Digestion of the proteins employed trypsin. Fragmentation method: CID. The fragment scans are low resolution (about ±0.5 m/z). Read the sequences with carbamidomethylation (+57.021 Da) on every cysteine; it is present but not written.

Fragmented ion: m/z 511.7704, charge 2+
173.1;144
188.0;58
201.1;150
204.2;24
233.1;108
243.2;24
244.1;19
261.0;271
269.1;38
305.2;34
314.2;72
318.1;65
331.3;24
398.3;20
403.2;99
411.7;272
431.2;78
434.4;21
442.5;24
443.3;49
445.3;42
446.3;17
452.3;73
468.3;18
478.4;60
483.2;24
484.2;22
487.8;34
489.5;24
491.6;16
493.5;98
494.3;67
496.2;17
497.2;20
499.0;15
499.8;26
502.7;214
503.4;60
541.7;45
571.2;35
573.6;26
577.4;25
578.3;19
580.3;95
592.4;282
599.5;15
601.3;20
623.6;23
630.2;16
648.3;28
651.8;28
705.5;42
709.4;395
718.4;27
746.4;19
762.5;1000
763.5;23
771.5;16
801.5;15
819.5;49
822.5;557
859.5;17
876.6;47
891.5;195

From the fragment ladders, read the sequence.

At charge 2+, a precursor m/z of 511.7704 gives a neutral mass of 1021.526 Da.

y ions in order from the C-terminus, measured from water plus a proton (19.018):
y? 331.3: +312.3 = a gap consistent with R + R
y? 445.3: +114.0 = N
y? 592.4: +147.1 = F
y? 705.5: +113.1 = L/I
y? 762.5: +57.0 = G
y? 891.5: +129.0 = E
Final y -> MH+: 131.0 = M

b ladder from the N-terminus, baseline proton = 1.007:
b2 261.0: +260.0 = possibly E + M, or F + L/I, or L/I + M(+15.99), or P + Y (order not shown)
b3 318.1: +57.1 = G
b4 431.2: +113.1 = L/I
b? 876.6: +445.4 = residues not identified by this step
From the final b ion to the full peptide (MH+, water subtracted): 127.9 = K/Q

Joining the ladders at b 876.6 and y 331.3: 184.4 = possibly A + L/I, or P + S (order not shown)

From these steps alone: MEGLFN<184.4>(K/Q). Each L may be isoleucine.

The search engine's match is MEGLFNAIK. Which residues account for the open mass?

184.4 = AI (calculated 184.121)
Calculated mass 1021.527 Da; observed 1021.526 Da.

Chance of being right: 99%
Identified fragments:
233.1  a2
261.0  b2
314.2  y3-NH3
318.1  b3
331.3  y3
403.2  a4
431.2  b4
445.3  y4
446.3  y4 isotope
502.7  p-H2O^2+
592.4  y5
705.5  y6
762.5  y7
876.6  b8
891.5  y8